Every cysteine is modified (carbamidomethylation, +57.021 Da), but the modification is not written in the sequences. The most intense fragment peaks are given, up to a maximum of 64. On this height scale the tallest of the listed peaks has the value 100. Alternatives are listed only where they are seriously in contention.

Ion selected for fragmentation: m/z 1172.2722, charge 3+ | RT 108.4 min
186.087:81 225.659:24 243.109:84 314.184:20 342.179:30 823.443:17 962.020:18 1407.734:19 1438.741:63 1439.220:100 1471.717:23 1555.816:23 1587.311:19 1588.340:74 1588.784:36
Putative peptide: NAGVPTVPGSDGLLQSTEEGVKLAEEIGYPVM[+15.9949]IK, 0.60; another sequence or form, 0.40
Ion assignments: 186.087 is b2 | 243.109 is b3 | 314.184 is a4 | 342.179 is b4 | 823.443 is y7 | 1438.741 is y27^2 | 1587.311 is y30^2

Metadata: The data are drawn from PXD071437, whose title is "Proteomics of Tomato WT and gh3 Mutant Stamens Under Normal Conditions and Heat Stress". The sample was obtained from Solanum lycopersicum. Sample details: strain: Micro-Tom; material: stamens from 10 mm floral buds. The proteins were cleaved with trypsin. The spectra were recorded on Q Exactive.